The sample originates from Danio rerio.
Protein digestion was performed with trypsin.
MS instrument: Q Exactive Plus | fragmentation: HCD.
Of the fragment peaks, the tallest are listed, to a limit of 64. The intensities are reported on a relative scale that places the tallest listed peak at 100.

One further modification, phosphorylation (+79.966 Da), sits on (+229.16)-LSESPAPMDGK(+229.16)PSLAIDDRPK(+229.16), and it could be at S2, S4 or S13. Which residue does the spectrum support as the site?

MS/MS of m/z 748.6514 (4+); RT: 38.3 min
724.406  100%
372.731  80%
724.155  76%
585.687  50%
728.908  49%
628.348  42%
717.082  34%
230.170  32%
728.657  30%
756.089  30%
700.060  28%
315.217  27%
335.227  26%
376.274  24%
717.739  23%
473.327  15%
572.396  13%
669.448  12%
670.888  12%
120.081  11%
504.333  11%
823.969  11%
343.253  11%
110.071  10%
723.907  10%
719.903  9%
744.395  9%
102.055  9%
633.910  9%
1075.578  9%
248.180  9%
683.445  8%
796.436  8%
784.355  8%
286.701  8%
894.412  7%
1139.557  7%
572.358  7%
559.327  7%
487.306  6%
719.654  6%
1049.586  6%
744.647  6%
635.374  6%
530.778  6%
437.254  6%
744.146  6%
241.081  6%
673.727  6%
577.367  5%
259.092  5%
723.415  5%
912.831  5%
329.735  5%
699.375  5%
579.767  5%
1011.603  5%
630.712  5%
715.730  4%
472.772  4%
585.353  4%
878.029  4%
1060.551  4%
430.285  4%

The peptide is (+229.16)-LSES(+79.97)PAPMDGK(+229.16)PSLAIDDRPK(+229.16), with the modification on S4. b2 at 430.285 and b3 at 559.327 can be matched with the modification on S4, but not with it on S2. The assignment to S4 agrees with y12+++ at 585.687, y15+++ at 700.060 and y17+++ at 756.089, while the assignment to S13 does not.

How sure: 0.99
Annotated peaks: 102.055 is immonium E; 230.170 is cleaved tag; 315.217 is y3++; 343.253 is b1; 372.731 is y4++; 376.274 is y1; 430.285 is b2; 473.327 is y2; 559.327 is b3; 585.687 is y12+++; 628.348 is b4-H3PO4; 670.888 is y10++; 700.060 is y15+++; 724.155 is p-H3PO4++++; 724.406 is p-H3PO4++++ isotope; 744.146 is p-H2O++++; 744.395 is p-NH3++++; 744.647 is p-NH3++++ isotope; 756.089 is y17+++; 796.436 is b6-H3PO4; 878.029 is y12++; 894.412 is b6; 1049.586 is y15++; 1075.578 is b17-H3PO4++; 1139.557 is b9-H3PO4